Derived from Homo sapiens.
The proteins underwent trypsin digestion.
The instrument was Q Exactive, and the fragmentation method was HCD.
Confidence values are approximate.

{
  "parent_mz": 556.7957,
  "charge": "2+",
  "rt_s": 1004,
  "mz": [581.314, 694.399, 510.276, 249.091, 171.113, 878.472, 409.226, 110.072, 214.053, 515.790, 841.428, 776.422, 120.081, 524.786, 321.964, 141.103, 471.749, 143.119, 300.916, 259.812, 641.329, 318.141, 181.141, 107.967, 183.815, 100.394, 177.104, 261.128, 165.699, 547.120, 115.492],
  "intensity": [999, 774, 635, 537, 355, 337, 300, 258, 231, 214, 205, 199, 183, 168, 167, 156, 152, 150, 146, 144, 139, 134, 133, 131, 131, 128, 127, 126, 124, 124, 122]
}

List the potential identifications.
{"VATM(ox)LATGGNR(+6)": 0.99}

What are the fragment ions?
143.119,a2
171.113,b2
181.141,y1
249.091,int(TM(ox))
261.128,int(M(ox)L)
409.226,y4
471.749,y9++
510.276,y5
581.314,y6
694.399,y7
841.428,y8

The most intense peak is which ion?
The m/z 581.314 peak is y6, meaning the last 6 residues (ATGGNR), charge 1+.

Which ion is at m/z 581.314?
At m/z 581.314: y6, corresponding to the last 6 residues (ATGGNR), charge 1+.

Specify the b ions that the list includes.
b2.

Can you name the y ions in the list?
y1, y4, y5, y6, y7, y8 and y9.